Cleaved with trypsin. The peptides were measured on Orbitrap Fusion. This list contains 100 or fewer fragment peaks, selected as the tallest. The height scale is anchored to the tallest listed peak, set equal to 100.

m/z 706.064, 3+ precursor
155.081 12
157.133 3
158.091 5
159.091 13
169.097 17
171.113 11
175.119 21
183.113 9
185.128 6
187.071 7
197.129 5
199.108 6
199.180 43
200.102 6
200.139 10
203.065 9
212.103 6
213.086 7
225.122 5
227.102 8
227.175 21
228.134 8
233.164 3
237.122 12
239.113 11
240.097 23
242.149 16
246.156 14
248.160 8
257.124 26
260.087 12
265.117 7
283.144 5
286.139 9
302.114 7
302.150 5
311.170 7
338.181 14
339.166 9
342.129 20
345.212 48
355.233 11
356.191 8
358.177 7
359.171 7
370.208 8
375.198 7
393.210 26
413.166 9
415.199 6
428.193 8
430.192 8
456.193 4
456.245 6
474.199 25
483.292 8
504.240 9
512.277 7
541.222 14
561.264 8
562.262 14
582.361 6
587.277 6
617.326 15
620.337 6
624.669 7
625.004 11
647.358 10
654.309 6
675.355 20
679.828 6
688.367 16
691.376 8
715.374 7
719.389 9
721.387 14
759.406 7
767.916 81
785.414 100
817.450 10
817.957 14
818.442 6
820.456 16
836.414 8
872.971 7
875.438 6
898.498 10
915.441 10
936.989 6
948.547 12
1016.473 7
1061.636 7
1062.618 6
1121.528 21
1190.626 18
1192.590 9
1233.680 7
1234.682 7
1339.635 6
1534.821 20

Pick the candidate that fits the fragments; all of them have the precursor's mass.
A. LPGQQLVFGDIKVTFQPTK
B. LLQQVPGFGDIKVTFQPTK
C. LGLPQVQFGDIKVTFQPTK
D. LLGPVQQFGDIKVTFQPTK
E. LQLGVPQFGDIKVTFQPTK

Option: B; peptide: LLQQVPGFGDIKVTFQPTK. Series b and y, matched ions: 8 for A, 16 for B, 9 for C, 9 for D and 10 for E.

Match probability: 0.99
Fragment assignments: a2 199.180, b2 227.175, y4-H2O++ 228.134, y2 248.160, int. GDI 286.139, int. PGF 302.150, y3 345.212, b3 355.233, int. QQV 356.191, int. PGFG 359.171, int. LQQ 370.208, y4-NH3 456.245, int. PGFGD 474.199, b4 483.292, b5 582.361, int. PGFGDI 587.277, y5 620.337, y13++ 719.389, y6 721.387, y14-NH3++ 759.406, y14++ 767.916, y15++ 817.450, y15++ M+1 817.957, y7 820.456, y16-NH3++ 872.971, y17-NH3++ 936.989, y8 948.547, y9 1061.636, y11 1233.680, y11 M+1 1234.682, y14 1534.821